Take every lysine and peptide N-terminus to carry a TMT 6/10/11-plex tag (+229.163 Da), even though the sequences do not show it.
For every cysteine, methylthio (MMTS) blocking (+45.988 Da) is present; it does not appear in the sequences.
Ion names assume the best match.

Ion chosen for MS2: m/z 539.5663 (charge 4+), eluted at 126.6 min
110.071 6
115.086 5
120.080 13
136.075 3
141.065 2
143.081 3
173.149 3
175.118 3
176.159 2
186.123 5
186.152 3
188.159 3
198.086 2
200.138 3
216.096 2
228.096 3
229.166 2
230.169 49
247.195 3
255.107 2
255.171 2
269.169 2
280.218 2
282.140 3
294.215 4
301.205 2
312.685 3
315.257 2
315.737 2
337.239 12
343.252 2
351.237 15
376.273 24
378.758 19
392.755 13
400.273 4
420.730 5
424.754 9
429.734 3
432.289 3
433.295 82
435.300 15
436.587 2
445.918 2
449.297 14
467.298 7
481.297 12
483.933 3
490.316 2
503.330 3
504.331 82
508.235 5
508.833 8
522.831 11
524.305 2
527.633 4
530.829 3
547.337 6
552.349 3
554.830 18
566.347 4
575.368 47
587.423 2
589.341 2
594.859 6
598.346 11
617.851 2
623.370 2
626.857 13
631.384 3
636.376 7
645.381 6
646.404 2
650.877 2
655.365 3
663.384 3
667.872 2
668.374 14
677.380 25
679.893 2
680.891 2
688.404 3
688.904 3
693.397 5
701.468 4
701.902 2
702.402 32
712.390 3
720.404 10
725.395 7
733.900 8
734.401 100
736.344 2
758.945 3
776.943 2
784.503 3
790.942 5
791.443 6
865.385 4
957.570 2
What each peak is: y1 (376.273), y2 (433.295), y3 (504.331), y4 (575.368), y9^2 (524.305), b1 (587.423), b1^2 (294.215), b2 (701.468), b2^2 (351.237), b3^2 (424.754), b4^2 (481.297), b5^2 (554.830), b6^2 (598.346), b7^2 (626.857), b8^2 (677.380), b9^2 (734.401), b10^2 (790.942), b3-64 (784.503), b6-18^2 (589.341), b7-18^2 (617.851), b8-18^2 (668.374), b9-18^2 (725.395), int AA-28 (115.086), int AA (143.081), int TN-18 (198.086), int TN (216.096), immonium F (120.080), whole tag (230.169), b10^2 13C (791.443)
Best hit: KNM[+15.9949]LFSGTNIAAGK (confidence 0.99)
Formula: C87[13C]12H166N21[15N]3O26S; Theoretical neutral mass: 2154.2439 Da; Error: -3.6 ppm; Backbone bonds with an ion: 13 of 13; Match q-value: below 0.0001; Neutral mass: 2154.236 Da; Order not shown by the fragments: none

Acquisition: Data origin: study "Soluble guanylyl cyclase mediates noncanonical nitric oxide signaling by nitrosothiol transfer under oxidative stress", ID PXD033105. Species in the dataset: Mus musculus and Rattus norvegicus. Proteolysis: trypsin. The instrument used was Q Exactive HF.